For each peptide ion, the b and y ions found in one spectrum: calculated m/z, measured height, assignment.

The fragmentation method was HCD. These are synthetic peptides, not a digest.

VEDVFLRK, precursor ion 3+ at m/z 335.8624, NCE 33
(147.113 9)[y1] (229.118 5)[b2] (282.187 13)[y4^2] (303.214 18)[y2] (331.721 5)[y5^2] (344.145 7)[b3] (389.235 2)[y6^2] (416.298 47)[y3] (563.366 100)[y4] (662.435 22)[y5]
(777.462 11)[y6]

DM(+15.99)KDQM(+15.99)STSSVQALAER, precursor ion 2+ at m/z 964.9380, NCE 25
(175.119 11)[y1] (263.070 7)[b2] (304.162 7)[y2] (375.199 20)[y3] (391.165 7)[b3] (488.283 9)[y4] (506.192 17)[b4] (559.320 14)[y5] (634.250 6)[b5] (687.378 17)[y6]
(781.286 7)[b6] (786.447 6)[y7] (833.907 36)[y15^2] (868.318 4)[b7] (873.479 11)[y8] (907.425 100)[y16^2] (960.511 18)[y9] (969.365 4)[b8] (1056.397 3)[b9] (1061.559 12)[y10]
(1143.429 2)[b10] (1148.591 22)[y11] (1242.498 6)[b11] (1295.626 10)[y12] (1370.556 4)[b12] (1423.685 13)[y13] (1441.593 3)[b13] (1538.712 15)[y14] (1554.677 7)[b14] (1625.715 3)[b15]
(1666.807 1)[y15] (1754.757 4)[b16]

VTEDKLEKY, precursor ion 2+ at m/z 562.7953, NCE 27
(182.081 57)[y1] (201.123 49)[b2] (310.176 23)[y2] (439.219 7)[y3] (445.193 9)[b4] (462.737 18)[y7^2] (472.258 31)[b8^2] (513.261 100)[y8^2] (552.303 9)[y4] (573.288 6)[b5]
(680.398 12)[y5] (686.372 16)[b6] (795.425 28)[y6] (815.415 43)[b7] (924.467 92)[y7] (943.509 17)[b8] (1025.515 40)[y8]

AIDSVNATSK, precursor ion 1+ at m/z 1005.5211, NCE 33
(147.113 16)[y1] (185.128 35)[b2] (234.145 41)[y2] (300.155 37)[b3] (335.193 63)[y3] (387.187 74)[b4] (406.230 85)[y4] (520.273 100)[y5] (671.336 27)[b7] (706.373 35)[y7]

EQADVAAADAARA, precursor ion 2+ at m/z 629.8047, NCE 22
(246.156 5)[y2] (258.108 22)[b2] (317.193 5)[y3] (329.146 7)[b3] (388.230 9)[y4] (408.222 1)[y9^2] (444.173 7)[b4] (501.254 2)[y11^2] (503.257 21)[y5] (543.241 17)[b5]
(565.283 2)[y12^2] (574.294 39)[y6] (585.281 5)[b12^2] (614.278 10)[b6] (645.331 63)[y7] (685.315 5)[b7] (716.369 100)[y8] (756.352 2)[b8] (815.437 18)[y9] (871.379 1)[b9]
(930.464 17)[y10] (1001.501 30)[y11]

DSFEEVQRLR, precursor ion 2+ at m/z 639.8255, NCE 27
(175.119 12)[y1] (203.066 2)[b2] (288.203 3)[y2] (336.219 7)[y5^2] (350.135 1)[b3] (400.741 14)[y6^2] (479.177 3)[b4] (538.796 5)[y8^2] (572.363 1)[y4] (582.312 100)[y9^2]
(608.220 4)[b5] (707.288 2)[b6] (991.448 4)[b8] (1104.532 8)[b9]

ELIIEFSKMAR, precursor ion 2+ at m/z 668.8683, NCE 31
(175.119 8)[y1] (243.134 88)[b2] (246.156 5)[y2] (356.218 40)[b3] (370.200 6)[y6^2] (377.197 8)[y3] (434.721 11)[y7^2] (469.302 4)[b4] (491.263 30)[y8^2] (505.292 8)[y4]
(547.805 36)[y9^2] (592.324 27)[y5] (598.345 2)[b5] (604.347 7)[y10^2] (739.392 58)[y6] (745.413 1)[b6] (868.435 100)[y7] (981.519 93)[y8] (1094.603 30)[y9]

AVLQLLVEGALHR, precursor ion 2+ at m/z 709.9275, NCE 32
(171.113 33)[b2] (175.119 16)[y1] (284.197 27)[b3] (312.178 12)[y2] (412.255 30)[b4] (425.262 9)[y3] (447.761 1)[y8^2] (496.299 6)[y4] (504.303 5)[y9^2] (525.340 27)[b5]
(553.320 50)[y5] (568.333 9)[y10^2] (624.875 21)[y11^2] (638.424 12)[b6] (674.409 2)[y12^2] (682.363 64)[y6] (737.492 4)[b7] (781.432 96)[y7] (866.535 2)[b8] (894.516 100)[y8]
(994.593 2)[b10] (1007.600 69)[y9] (1135.658 29)[y10] (1244.736 1)[b12] (1248.742 11)[y11]

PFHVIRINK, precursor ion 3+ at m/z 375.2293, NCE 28
(147.113 20)[y1] (191.597 2)[b3^2] (245.128 8)[b2] (261.156 4)[y2] (265.674 2)[y4^2] (322.216 2)[y5^2] (371.750 11)[y6^2] (374.240 2)[y3] (375.724 10)[b6^2] (382.187 13)[b3]
(432.266 7)[b7^2] (440.280 100)[y7^2] (481.256 3)[b4] (513.814 51)[y8^2] (530.341 11)[y4] (643.425 36)[y5] (742.493 50)[y6]

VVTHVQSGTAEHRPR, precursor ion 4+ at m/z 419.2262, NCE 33
(175.119 7)[y1] (199.144 5)[b2] (272.172 10)[y2] (283.169 25)[y4^2] (347.691 1)[y5^2] (383.209 3)[y6^2] (433.733 3)[y7^2] (437.251 5)[b4] (458.904 45)[y12^3] (462.244 11)[y8^2]
(492.587 21)[y13^3] (505.760 29)[y9^2] (525.610 8)[y14^3] (536.319 1)[b5] (565.332 8)[y4] (569.789 66)[y10^2] (619.323 100)[y11^2] (687.853 15)[y12^2] (738.377 3)[y13^2] (765.411 1)[y6]
(1010.513 2)[y9]

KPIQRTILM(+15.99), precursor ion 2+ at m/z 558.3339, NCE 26
(166.053 37)[y1] (226.155 13)[b2] (279.137 18)[y2] (339.239 10)[b3] (419.269 9)[b7^2] (467.298 5)[b4] (475.811 42)[b8^2] (493.269 3)[y4] (494.286 84)[y8^2] (649.370 6)[y5]
(777.429 30)[y6] (837.531 15)[b7] (890.513 42)[y7] (950.615 16)[b8] (987.566 100)[y8]